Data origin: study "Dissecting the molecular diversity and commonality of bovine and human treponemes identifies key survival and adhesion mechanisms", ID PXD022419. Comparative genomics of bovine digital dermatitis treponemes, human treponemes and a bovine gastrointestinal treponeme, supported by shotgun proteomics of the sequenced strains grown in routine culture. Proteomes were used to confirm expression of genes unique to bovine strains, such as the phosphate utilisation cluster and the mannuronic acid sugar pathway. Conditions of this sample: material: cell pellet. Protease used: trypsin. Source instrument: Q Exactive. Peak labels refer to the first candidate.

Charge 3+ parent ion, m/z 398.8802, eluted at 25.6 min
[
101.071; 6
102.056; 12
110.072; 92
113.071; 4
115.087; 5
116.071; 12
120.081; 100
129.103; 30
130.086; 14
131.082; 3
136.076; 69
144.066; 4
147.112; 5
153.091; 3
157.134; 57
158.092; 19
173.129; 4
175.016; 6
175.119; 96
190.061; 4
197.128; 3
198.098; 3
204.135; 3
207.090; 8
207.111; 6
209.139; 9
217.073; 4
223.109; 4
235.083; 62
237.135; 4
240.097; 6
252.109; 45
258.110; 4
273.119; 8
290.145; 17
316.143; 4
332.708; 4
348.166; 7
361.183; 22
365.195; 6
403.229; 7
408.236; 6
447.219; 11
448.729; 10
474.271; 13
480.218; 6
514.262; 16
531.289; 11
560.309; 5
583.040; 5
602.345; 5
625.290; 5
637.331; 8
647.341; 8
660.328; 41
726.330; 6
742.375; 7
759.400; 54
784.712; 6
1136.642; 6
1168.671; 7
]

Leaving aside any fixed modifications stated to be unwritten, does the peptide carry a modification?
No modification to report.

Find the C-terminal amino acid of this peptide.
The residue is arginine (R).

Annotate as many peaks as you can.
- y1, 175.12
- y2, 290.15
- y3, 403.23
- y4, 531.29
- y5, 660.33
- y6, 759.40
- y7^2+, 448.73
- y1-17, 158.09
- y2-17, 273.12
- y4-17, 514.26
- y6-17, 742.38
- a2, 157.13
- int HV-28, 209.14
- int HV, 237.14
- int EQ-18, 240.10
- int NH, 252.11
- int EQ, 258.11
- int LNH, 365.20
- int NHVE, 480.22
- immonium Q, 101.07
- immonium E, 102.06
- immonium H, 110.07

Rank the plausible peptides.
ALNHVEQIDR 0.99